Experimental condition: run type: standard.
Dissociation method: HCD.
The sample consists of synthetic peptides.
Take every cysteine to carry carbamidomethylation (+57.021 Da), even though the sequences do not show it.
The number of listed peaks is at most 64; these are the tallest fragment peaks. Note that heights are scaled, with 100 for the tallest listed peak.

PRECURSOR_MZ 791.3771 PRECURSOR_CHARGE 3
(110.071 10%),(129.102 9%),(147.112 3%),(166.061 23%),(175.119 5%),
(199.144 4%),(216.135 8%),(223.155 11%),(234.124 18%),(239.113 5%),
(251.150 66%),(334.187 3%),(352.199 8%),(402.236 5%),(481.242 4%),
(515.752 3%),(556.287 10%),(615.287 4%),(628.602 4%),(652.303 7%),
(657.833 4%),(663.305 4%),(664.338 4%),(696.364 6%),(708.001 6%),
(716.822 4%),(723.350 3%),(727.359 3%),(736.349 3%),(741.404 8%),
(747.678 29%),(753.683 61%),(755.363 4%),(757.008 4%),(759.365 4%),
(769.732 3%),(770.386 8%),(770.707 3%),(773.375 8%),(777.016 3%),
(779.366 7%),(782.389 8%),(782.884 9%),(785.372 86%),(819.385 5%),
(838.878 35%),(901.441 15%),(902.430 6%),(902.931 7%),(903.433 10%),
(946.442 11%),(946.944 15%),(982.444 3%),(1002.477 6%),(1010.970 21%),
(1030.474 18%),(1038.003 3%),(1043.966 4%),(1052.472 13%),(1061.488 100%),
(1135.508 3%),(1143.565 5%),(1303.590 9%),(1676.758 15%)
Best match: IHTESKPFECIECGKFFSR (99%)
Calculated monoisotopic mass: 2371.1089 Da
Precursor error: +0.2 ppm
Intensity explained: 75%
Neutral mass: 2371.109 Da
Assignments:
1061.488,y17++
785.372,p-H2O+++
251.150,b2
753.683,y18+++
838.878,y13++
1010.970,y16++
1030.474,y8
1676.758,y13
946.944,y15++ 13C
901.441,y7
1052.472,y17-H2O++
223.155,a2
946.442,y15++
110.071,immonium H
903.433,y14++ 13C
556.287,y4
1303.590,y10
216.135,int(SK)
352.199,b3
741.404,y6
902.931,y14++
652.303,y10++
696.364,b6
708.001,y17+++
175.119,y1
239.113,int(HT)
1143.565,y9
716.822,y11++
481.242,b4
615.287,b10++
663.305,b11-NH3++
515.752,y8++
334.187,b3-H2O
982.444,b16++
736.349,b12++